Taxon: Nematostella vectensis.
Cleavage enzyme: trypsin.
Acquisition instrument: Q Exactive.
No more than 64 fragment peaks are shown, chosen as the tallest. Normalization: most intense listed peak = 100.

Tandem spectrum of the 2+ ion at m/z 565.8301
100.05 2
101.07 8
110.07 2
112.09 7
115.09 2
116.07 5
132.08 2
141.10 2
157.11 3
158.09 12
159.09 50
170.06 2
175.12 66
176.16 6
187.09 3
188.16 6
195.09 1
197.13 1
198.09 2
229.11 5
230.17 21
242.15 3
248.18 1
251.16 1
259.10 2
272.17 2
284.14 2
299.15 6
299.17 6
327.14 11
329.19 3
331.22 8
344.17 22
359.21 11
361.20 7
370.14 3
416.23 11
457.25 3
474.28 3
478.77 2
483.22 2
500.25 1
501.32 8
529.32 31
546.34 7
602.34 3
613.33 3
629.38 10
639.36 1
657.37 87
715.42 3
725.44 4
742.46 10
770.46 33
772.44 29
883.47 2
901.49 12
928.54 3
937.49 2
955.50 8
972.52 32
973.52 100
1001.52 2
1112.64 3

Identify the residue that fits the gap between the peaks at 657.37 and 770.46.
The match is leucine or isoleucine (L/I): gap 113.09, residue mass 113.08.

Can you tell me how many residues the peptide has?
The peptide has 7 residues.

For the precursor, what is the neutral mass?
1129.646 Da, the result of (m/z minus 1.00728) times 2.

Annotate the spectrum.
y1	175.12
y2	361.20
y3	474.28
y4	602.34
y5	715.42
y6	772.44
b1	359.21
b2	416.23
b3	529.32
b4	657.37
b5	770.46
y1-18	157.11
y1-17	158.09
y2-17	344.17
y3-17	457.25
b4-18	639.36
a1	331.22
a3	501.32
a4	629.38
a5	742.46
internal LQ	242.15
internal GLQ	299.17
Q immonium	101.07
R-17 immonium	112.09
W immonium	159.09
whole tag	230.17

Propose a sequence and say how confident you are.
{"[+229.1629]-EGLQIWR": "near certain, 99%"}